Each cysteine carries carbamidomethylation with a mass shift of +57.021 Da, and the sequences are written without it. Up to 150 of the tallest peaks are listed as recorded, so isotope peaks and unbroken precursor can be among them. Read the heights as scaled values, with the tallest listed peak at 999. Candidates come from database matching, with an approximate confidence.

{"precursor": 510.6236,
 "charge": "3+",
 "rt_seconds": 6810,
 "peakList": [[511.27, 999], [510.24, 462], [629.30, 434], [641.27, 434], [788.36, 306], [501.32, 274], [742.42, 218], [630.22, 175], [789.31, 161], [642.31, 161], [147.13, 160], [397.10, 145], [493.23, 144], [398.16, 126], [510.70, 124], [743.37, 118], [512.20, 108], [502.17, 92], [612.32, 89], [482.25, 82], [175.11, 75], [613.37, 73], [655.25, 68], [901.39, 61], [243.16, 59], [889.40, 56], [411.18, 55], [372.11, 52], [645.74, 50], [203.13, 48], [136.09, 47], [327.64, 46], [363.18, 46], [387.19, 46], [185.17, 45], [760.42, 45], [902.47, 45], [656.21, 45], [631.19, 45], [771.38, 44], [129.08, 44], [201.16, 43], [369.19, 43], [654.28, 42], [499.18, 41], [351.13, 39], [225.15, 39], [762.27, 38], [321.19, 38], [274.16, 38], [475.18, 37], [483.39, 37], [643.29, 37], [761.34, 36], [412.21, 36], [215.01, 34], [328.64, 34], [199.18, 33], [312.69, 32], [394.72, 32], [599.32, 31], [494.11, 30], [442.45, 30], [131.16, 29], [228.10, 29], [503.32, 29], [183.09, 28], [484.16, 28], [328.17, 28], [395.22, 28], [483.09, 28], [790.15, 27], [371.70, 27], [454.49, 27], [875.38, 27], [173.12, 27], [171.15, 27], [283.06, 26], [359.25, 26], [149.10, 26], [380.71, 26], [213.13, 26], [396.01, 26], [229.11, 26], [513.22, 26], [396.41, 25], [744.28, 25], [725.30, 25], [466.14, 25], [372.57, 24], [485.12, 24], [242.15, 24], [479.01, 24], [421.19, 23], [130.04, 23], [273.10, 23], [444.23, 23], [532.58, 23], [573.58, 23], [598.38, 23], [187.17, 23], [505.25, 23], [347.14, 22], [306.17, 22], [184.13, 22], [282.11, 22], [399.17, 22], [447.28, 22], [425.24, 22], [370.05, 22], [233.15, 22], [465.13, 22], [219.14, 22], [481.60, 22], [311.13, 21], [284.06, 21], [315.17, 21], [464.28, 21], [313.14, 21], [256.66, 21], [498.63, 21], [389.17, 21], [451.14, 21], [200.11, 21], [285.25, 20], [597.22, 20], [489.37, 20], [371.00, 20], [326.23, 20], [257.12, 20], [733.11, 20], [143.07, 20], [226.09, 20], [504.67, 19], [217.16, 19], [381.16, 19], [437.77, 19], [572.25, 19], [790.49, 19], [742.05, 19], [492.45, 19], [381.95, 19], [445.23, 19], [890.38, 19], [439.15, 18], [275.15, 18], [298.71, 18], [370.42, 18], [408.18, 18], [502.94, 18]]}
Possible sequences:
#1 RAGLNEFIQNLVR (99%)
Modified residues: none
Calculated mass: 1528.8474 Da
Error: +1.0 ppm
Source protein: Serine/threonine-protein kinase Sgk3 (Sgk3, Q9ERE3)
Protein positions: 91-103
Protein's organism: Mus musculus
Ions assigned:
| m/z | ion |
|---|---|
| 175.11 | y1 |
| 274.16 | y2 |
| 387.19 | y3 |
| 501.32 | y4 |
| 629.30 | y5 |
| 742.42 | y6 |
| 889.40 | y7 |
| 228.10 | b2 |
| 641.27 | b6 |
| 321.19 | b6++ |
| 788.36 | b7 |
| 901.39 | b8 |
| 369.19 | y3-H2O |
| 612.32 | y5-NH3 |
| 129.08 | a1 |
| 502.17 | y4 isotope |
| 630.22 | y5 isotope |
| 642.31 | b6 isotope |
| 743.37 | y6 isotope |
| 789.31 | b7 isotope |
| 890.38 | y7 isotope |
| 902.47 | b8 isotope |

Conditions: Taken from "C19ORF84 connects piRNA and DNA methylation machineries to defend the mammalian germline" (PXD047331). In terms of species, the sample is from Mus musculus. Peptides were produced with trypsin as the protease. Peptides were fragmented with HCD and the spectra were recorded on Orbitrap Fusion Lumos. Low-resolution MS/MS; allow 0.5 m/z on fragment masses.